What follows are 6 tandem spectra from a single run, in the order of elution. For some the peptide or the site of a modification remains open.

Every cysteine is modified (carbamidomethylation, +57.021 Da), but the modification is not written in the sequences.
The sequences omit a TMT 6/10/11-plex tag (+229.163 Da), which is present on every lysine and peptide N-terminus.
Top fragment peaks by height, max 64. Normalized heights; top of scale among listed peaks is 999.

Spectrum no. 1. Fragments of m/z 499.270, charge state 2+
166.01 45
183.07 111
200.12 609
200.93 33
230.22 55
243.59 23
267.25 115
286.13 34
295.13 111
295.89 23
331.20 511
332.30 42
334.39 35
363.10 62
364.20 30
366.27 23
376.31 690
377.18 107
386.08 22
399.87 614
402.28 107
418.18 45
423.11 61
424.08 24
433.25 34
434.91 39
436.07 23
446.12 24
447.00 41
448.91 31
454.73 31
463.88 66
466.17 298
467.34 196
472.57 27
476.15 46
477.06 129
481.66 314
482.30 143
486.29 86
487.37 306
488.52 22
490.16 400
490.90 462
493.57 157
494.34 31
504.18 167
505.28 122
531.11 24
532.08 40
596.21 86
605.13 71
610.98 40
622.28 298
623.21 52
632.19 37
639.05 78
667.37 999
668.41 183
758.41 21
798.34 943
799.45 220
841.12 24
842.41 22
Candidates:
  TEGGARR and a sodium ion in place of a proton (+21.982 Da), position not fixed by the fragments | probable, 90%
Annotation: y(4)^2+ = 230.22, b(1) or y(2) = 331.20, y(3) = 402.28, b(2) = 482.30, precursor-H2O^2+ = 490.16, b(4) = 596.21, y(6) = 667.37, y(6) isotope = 668.41

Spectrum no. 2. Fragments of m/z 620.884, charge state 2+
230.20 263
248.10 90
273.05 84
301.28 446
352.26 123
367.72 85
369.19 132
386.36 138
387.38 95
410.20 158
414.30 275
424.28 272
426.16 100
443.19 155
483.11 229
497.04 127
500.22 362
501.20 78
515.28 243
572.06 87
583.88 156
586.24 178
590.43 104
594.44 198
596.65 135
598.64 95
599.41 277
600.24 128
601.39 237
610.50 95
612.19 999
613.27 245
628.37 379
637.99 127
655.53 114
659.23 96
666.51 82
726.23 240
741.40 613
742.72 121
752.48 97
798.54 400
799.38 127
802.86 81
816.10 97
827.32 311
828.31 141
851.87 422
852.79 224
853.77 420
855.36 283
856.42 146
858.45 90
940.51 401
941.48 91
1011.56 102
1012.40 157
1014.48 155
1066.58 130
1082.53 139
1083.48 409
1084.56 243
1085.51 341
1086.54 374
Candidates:
  ALTLLGGPNR | secure, 99%
Annotation: a(1) = 273.05, b(1) = 301.28, y(3)-NH3 = 369.19, y(3) or a(2) = 386.36, b(2) = 414.30, y(4)-NH3 = 426.16, y(4) = 443.19, y(5) = 500.22, y(5) isotope = 501.20, b(3) = 515.28, b(4)-H2O = 610.50, precursor-H2O^2+ = 612.19, b(4) = 628.37, y(7) = 726.23, b(5) = 741.40, b(6) = 798.54, b(6) isotope = 799.38, y(8) = 827.32, y(8) isotope = 828.31, b(7) = 855.36, b(7) isotope = 856.42, y(9) = 940.51, y(9) isotope = 941.48, b(9) = 1066.58

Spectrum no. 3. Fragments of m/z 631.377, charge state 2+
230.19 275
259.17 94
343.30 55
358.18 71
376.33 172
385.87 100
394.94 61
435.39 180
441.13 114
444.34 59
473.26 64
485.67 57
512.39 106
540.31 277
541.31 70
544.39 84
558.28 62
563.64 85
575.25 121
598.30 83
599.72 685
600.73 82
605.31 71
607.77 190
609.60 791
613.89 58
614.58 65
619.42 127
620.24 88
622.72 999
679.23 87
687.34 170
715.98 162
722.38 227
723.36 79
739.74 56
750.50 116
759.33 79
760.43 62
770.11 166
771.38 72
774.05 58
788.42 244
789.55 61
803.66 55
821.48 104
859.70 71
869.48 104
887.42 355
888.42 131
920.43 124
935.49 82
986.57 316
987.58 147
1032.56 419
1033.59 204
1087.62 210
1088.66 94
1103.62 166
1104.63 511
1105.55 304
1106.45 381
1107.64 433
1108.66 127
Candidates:
  PNVFTVVTR | secure, 99%
Annotation: y(2)-NH3 = 259.17, y(3)-NH3 = 358.18, b(2) = 441.13, a(3) = 512.39, b(3) = 540.31, b(3) isotope = 541.31, y(5)-NH3 = 558.28, y(5) = 575.25, precursor-H2O^2+ = 622.72, b(4) = 687.34, y(6) = 722.38, y(6) isotope = 723.36, b(5)-NH3 = 771.38, b(5) = 788.42, b(5) isotope = 789.55, y(7) = 821.48, b(6)-H2O = 869.48, b(6) = 887.42, b(6) isotope = 888.42, y(8) = 935.49, b(7) = 986.57, b(7) isotope = 987.58, b(8) = 1087.62, b(8) isotope = 1088.66

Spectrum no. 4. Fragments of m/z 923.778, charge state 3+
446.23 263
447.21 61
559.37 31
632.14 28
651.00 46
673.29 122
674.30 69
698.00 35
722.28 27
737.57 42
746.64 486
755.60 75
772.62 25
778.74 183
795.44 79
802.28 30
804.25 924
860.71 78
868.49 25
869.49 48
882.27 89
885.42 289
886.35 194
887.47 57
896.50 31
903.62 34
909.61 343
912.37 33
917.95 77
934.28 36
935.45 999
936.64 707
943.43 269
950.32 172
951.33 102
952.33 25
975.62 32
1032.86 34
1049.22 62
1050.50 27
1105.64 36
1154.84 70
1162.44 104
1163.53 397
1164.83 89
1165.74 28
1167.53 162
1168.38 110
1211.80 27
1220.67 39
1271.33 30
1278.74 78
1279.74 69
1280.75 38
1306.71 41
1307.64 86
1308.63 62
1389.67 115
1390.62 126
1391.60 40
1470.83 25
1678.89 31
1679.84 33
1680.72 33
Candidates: no reliable match

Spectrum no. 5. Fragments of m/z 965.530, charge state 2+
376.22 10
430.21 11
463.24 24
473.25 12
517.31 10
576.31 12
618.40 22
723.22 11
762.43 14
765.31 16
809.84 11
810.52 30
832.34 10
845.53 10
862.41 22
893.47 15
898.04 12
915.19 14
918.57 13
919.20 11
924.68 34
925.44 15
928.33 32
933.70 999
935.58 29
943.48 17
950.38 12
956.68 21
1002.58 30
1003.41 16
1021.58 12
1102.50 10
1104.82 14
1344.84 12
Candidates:
  SLSTFQQM[+15.9949]WISK | probable, 90%
Annotation: y(1) = 376.22, y(2) = 463.24, y(3) = 576.31, b(4) = 618.40, y(4) = 762.43, b(6) = 893.47, precursor-H2O^2+ = 956.68

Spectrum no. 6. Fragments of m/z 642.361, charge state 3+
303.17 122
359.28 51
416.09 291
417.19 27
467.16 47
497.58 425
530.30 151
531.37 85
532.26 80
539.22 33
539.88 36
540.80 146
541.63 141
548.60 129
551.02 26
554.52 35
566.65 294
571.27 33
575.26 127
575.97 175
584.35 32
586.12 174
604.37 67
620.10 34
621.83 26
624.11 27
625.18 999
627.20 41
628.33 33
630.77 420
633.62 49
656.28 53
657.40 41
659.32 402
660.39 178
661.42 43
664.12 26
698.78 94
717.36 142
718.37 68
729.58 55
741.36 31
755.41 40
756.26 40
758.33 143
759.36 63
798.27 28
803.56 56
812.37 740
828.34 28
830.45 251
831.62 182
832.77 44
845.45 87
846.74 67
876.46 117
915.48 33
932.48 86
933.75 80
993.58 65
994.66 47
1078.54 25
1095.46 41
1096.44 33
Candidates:
  FVQLLYSSVENIQR | secure, 99%
Annotation: y(2) = 303.17, b(6)^2+ = 497.58, y(4) = 530.30, b(7)^2+ = 540.80, y(9)^2+ = 548.60, b(8)-H2O^2+ = 575.26, b(8)^2+ = 584.35, b(3) = 604.37, b(9)-H2O^2+ = 625.18, y(5) = 659.32, y(5) isotope = 660.39, b(10)^2+ = 698.78, b(4) = 717.36, b(4) isotope = 718.37, y(6)-NH3 = 741.36, b(11)^2+ = 755.41, y(6) = 758.33, y(6) isotope = 759.36, b(12)^2+ = 812.37, b(5) = 830.45, y(7) = 845.45, b(13)^2+ = 876.46, y(8) = 932.48, b(6) = 993.58, b(6) isotope = 994.66, y(9)-NH3 = 1078.54, y(9) = 1095.46, y(9) isotope = 1096.44

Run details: Sample: Homo sapiens. The study maps proteins near the angiotensin II type 1 receptor (AT1R) after stimulation with six ligands of different bias (full agonist, partial agonist, G protein-biased and beta-arrestin-biased agonists) at 90 s, 10 min and 60 min, using APEX peroxidase proximity labeling in receptor-overexpressing cells. Biotinylated proteins were enriched and quantified by multiplexed TMT proteomics, with four independent experiments per time point. Doxycycline-induced AT1R-APEX cells, biotin-phenol/H2O2 labeling, TCA precipitation, streptavidin enrichment, LysC/trypsin on-bead digestion, SL-TMT labeling and pooling, Sep-Pak C18; Orbitrap Fusion / Fusion Lumos LC-MS/MS. Cleaved with trypsin. Fragmentation method: CID. Fragments were measured at unit resolution, so match them within 0.5 m/z.